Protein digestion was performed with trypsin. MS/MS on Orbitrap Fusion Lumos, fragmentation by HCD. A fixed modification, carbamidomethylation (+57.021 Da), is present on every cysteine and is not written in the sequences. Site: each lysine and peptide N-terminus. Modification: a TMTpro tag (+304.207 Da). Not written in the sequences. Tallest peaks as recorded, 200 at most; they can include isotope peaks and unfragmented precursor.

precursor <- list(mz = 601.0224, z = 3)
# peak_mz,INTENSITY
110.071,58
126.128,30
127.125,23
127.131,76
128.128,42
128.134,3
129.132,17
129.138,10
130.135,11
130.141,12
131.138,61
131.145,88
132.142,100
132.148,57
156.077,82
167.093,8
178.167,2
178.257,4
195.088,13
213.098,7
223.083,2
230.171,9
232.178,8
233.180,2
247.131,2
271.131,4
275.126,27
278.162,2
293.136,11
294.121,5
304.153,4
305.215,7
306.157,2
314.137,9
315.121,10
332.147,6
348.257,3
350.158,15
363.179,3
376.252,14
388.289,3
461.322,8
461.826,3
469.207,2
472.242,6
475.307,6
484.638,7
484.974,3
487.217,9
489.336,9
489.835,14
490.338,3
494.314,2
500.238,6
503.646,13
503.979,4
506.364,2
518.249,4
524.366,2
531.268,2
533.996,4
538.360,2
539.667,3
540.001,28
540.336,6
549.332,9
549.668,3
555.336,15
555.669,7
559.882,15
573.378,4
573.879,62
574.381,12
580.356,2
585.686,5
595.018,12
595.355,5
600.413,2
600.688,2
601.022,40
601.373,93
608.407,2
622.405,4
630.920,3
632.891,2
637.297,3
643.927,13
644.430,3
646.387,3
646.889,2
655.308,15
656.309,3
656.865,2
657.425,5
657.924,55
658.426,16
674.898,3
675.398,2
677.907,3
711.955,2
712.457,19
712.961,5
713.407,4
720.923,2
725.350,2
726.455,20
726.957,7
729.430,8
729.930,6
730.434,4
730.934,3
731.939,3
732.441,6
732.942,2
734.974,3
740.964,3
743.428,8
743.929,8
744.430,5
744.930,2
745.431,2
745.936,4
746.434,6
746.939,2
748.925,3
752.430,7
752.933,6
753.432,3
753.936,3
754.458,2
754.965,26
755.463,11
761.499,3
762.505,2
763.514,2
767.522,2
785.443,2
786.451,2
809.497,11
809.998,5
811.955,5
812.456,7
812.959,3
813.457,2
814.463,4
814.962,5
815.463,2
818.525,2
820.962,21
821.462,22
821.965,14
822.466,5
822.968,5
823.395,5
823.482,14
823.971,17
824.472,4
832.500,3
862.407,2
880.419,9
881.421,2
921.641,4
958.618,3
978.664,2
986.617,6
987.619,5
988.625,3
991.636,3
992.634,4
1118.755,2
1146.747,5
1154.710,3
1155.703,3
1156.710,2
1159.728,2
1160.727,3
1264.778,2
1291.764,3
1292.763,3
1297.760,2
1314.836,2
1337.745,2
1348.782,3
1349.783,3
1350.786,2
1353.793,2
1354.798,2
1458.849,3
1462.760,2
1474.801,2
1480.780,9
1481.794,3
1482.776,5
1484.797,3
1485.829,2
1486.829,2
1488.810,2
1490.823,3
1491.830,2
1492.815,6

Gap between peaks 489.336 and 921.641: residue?
For a gap of 432.305, the match is lysine (K) with a TMTpro tag, with residue mass 432.302.

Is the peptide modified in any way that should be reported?
No.

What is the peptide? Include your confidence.
1. ALKGPAPAHGHH | 0.99

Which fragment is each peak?
110.071 immonium H, 126.128 reporter, 127.125 reporter, 127.131 reporter, 128.128 reporter, 128.134 reporter, 129.132 reporter, 129.138 reporter, 130.135 reporter, 130.141 reporter, 131.138 reporter, 131.145 reporter, 132.142 reporter, 132.148 reporter, 156.077 y1, 167.093 int. HG-28, 195.088 int. HG, 275.126 y2-18, 293.136 y2, 305.215 cleaved tag, 306.157 int. PAH, 332.147 y3-18, 348.257 a1, 350.158 y3, 363.179 int. PAHG, 376.252 b1, 461.322 b3(2+), 461.826 b3(2+) 13C, 469.207 y4-18, 487.217 y4, 489.336 b2, 489.835 b4(2+), 490.338 b4(2+) 13C, 500.238 int. PAHGH, 531.268 int. PAPAHG, 538.360 b5(2+), 573.879 b6(2+), 574.381 b6(2+) 13C, 595.018 precursor-18(3+), 595.355 precursor-18(3+) 13C, 601.022 precursor(3+), 622.405 b7(2+), 655.308 y6, 656.309 y6 13C, 656.865 y10(2+), 657.924 b8(2+), 658.426 int. KGPA, 713.407 y11(2+), 726.455 b9(2+), 726.957 b9(2+) 13C, 754.965 b10(2+), 755.463 b10(2+) 13C, 823.395 y8, 880.419 y9, 881.421 y9 13C, 921.641 b3, 978.664 b4, 1118.755 a6, 1146.747 b6, 1314.836 b8

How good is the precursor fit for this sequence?
Using the theoretical m/z of 601.0207, one obtains an error of +2.7 ppm.

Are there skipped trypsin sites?
Yes; the enzyme missed 1, after K3.

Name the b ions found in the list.
b1, b2, b3, b4, b5, b6, b7, b8, b9 and b10.

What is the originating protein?
ATP synthase F(0) complex subunit j, mitochondrial (Atp5mj, P56379), residues 47 to 58.